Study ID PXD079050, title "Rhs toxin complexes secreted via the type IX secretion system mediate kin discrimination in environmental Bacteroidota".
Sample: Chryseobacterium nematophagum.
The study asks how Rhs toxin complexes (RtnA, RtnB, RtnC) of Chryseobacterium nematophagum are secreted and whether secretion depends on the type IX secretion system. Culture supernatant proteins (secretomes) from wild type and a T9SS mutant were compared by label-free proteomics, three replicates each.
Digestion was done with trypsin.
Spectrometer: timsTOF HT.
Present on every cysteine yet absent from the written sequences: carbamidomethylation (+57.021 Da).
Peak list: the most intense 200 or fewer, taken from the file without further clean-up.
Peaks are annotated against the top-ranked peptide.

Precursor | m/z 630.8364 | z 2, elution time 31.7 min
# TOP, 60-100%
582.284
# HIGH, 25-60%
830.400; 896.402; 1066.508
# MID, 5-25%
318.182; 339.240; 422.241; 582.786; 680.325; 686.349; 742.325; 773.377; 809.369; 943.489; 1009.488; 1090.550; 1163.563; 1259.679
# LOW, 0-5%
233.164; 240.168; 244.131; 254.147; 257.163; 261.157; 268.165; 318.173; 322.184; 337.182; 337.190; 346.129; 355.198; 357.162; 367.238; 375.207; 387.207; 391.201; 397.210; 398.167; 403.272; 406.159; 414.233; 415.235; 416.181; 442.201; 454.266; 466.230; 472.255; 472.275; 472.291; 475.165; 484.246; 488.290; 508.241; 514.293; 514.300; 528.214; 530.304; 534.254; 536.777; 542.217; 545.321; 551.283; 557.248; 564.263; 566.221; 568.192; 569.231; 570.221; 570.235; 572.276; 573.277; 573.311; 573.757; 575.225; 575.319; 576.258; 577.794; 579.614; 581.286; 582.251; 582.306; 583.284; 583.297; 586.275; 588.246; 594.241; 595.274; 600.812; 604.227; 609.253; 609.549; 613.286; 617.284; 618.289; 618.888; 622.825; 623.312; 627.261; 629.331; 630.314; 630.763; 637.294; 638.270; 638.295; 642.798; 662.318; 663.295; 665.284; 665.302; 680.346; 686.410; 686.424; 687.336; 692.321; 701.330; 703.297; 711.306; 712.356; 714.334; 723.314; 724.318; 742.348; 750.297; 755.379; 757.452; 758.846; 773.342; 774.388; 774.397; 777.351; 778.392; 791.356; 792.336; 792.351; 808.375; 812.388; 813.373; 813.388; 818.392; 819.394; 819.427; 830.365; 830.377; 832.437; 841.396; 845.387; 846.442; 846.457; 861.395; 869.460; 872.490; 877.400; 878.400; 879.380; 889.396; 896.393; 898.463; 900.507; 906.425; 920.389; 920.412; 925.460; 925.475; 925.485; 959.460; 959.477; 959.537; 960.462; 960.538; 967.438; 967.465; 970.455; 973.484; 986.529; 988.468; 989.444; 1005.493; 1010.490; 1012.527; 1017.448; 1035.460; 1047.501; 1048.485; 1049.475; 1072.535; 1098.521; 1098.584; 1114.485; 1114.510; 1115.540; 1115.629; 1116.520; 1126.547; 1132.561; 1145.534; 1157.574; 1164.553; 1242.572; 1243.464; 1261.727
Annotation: 514.300 -> y5, 686.349 -> y7, 773.377 -> y8, 830.400 -> y9, 943.489 -> y10, 472.255 -> y10(2+), 1090.550 -> y11, 318.182 -> b3, 488.290 -> b5, 575.319 -> b6, 846.442 -> b9, 755.379 -> y8-H2O, 812.388 -> y9-H2O, 813.373 -> y9-NH3, 925.475 -> y10-H2O, 1072.535 -> y11-H2O, 536.777 -> y11-H2O(2+), 813.388 -> y9-H2O iso1
Proposed peptide: AVFIGSGDVGNPK, high
Formula: C56H89N15O18
Theoretical neutral mass: 1259.6510 Da
Intensity explained: 21%
Organism: Chryseobacterium nematophagum
Measured neutral mass: 1259.658 Da
Likely co-fragmented peptide: VPGISEEEFQK (2+), giving 422.241 -> y3, 454.266 -> b5, 551.283 -> y4, 680.325 -> y5, 712.356 -> b7, 809.369 -> y6, 841.396 -> b8, 896.402 -> y7, 988.468 -> b9, 1009.488 -> y8, 1066.508 -> y9, 1116.520 -> b10, 1163.563 -> y10